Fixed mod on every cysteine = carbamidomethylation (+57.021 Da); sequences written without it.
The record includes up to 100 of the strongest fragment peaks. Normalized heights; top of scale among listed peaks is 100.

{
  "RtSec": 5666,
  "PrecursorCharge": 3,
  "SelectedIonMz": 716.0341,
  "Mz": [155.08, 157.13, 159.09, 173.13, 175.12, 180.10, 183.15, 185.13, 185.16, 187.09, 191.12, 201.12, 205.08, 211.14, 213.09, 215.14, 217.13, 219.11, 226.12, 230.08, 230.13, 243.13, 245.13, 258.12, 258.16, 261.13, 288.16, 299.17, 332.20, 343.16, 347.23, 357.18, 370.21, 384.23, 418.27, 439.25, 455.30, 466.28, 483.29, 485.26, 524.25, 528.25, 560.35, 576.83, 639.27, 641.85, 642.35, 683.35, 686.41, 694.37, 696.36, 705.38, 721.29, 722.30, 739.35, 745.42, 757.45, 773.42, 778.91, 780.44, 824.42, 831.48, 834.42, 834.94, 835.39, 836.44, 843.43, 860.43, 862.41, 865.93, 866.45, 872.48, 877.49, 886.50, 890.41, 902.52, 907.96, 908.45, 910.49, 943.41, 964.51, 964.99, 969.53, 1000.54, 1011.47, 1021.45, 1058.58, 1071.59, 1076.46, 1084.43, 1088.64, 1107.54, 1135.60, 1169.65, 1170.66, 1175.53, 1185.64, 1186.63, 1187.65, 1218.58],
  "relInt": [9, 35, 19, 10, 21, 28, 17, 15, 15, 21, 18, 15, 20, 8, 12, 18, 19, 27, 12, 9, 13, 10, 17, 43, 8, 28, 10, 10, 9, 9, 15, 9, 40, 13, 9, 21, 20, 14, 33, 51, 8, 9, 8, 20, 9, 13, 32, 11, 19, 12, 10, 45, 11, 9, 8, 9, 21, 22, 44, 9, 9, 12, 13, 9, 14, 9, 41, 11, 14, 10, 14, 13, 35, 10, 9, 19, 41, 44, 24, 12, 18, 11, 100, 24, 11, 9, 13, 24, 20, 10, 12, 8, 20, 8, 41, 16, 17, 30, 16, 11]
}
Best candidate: AIETYQEAASLPDAPTELVK
Conf.: good
Mods: none | Molecular formula: C95H152N22O34 | Precursor error: -1.7 ppm | Share of listed intensity explained: 20% | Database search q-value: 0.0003 | Measured neutral mass: 2145.080 Da
Matched peaks: a2 (157.13), b2 (185.13), y9^2 (485.26), y6 (686.41), y7 (757.45), b7 (835.39), y16^2 (866.45), y8 (872.48), y17-H2O^2 (907.96), y17-NH3^2 (908.45), y9 (969.53), y11 (1169.65)

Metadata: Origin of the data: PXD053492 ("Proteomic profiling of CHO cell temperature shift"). The sample was sourced from Cricetulus griseus. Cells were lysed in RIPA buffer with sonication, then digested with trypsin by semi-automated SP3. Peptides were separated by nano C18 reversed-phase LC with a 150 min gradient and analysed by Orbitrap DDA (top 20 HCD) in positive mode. Recorded for this sample: strain: CHO-K1 (monoclonal antibody producing); material: cells; medium: SFM-II; treatment: temperature shift to 31 °C. Cleavage enzyme: trypsin. Instrument: Orbitrap Eclipse; fragmentation: HCD.